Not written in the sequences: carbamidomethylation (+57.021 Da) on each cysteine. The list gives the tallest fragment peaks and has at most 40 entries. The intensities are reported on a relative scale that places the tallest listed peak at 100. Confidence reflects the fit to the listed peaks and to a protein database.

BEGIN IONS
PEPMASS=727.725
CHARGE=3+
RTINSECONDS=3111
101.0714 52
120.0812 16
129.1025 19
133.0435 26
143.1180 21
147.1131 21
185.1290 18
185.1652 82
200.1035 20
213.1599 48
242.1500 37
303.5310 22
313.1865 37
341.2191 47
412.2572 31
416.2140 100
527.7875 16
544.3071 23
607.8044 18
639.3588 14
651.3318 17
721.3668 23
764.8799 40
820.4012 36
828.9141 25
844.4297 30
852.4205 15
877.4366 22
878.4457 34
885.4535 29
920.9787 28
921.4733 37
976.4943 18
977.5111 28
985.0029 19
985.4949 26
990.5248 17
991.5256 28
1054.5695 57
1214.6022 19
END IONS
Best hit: VLQALQSGGLCPINWKPGDK
Confidence in the match: 99%
Modified residues: only the fixed ones
Molecular formula: C97H157N27O28S
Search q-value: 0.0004
Source protein: Peroxiredoxin (KB449_19470, A0ABT6TJY9)
Neutral mass: 2180.153 Da
Order not shown by the fragments: V1-L2, G8-L10, P12-I13, N14-W15, P17-D19
Fragment assignments:
  147.1131 y1
  416.2140 y4
  544.3071 y5
  844.4297 y7
  1054.5695 y9
  527.7875 y9²⁺
  1214.6022 y10
  607.8044 y10²⁺
  721.3668 y13²⁺
  764.8799 y14²⁺
  828.9141 y15²⁺
  885.4535 y16²⁺
  920.9787 y17²⁺
  985.0029 y18²⁺
  213.1599 b2
  341.2191 b3
  412.2572 b4
  129.1025 y1-H2O
  820.4012 y15-NH3²⁺
  976.4943 y18-NH3²⁺
  185.1652 a2
  185.1290 internal AL
  200.1035 internal QA
  242.1500 internal LQ
  313.1865 internal LQA
  639.3588 internal PINWK
  101.0714 imm Q
  133.0435 imm C(cam)
  921.4733 y17²⁺ M+1

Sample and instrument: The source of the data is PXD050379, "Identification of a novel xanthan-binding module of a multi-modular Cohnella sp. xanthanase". The sample is from Cohnella sp. Sample conditions: strain: 56 VKM B-36720; genome: JAZDQE000000000; material: culture supernatant (secretome); extract: in-gel tryptic digest. For digestion, trypsin was used. Peptides were fragmented with HCD and the spectra were recorded on Q Exactive HF.